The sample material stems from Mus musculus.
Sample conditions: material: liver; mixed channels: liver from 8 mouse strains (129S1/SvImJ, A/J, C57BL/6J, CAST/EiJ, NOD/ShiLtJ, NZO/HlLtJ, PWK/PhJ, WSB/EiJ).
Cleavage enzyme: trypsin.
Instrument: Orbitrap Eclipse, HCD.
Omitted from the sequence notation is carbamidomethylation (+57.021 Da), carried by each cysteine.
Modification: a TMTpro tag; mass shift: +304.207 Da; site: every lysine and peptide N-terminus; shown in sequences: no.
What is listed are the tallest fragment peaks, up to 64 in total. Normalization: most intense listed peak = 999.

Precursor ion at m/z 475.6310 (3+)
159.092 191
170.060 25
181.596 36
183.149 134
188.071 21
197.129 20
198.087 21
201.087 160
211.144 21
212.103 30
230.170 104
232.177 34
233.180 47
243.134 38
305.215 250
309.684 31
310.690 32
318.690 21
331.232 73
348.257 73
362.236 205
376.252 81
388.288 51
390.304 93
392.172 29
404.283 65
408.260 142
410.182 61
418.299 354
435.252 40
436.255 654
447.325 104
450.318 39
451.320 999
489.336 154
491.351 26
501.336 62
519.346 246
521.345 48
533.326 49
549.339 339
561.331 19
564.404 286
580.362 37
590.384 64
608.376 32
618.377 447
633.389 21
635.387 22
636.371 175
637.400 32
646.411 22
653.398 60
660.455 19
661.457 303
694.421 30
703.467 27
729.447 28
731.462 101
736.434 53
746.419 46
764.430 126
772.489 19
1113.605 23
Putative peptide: MLSQPLK
ID confidence: 99%
Modifications: only the fixed ones | Molecular formula: C52[13C]14H115N11[15N]4O16S | Share of listed intensity explained: 51% | Backbone bonds with an ion: 6 of 6 | Protein: Serine hydroxymethyltransferase, cytosolic (Shmt1, P50431) | Location: 15-21 | Measured neutral mass: 1423.871 Da
What each peak is: [(451.320, "y(1)"), (436.255, "b(1)"), (549.339, "b(2)"), (661.457, "y(3)"), (564.404, "y(2)"), (305.215, "cleaved tag"), (636.371, "b(3)"), (408.260, "a(1)"), (183.149, "internal-PL-CO"), (764.430, "b(4)"), (331.232, "y(3)++"), (736.434, "a(4)"), (521.345, "a(2)"), (746.419, "b(4)-H2O"), (608.376, "a(3)"), (211.144, "internal-PL"), (772.489, "y(4)-NH3")]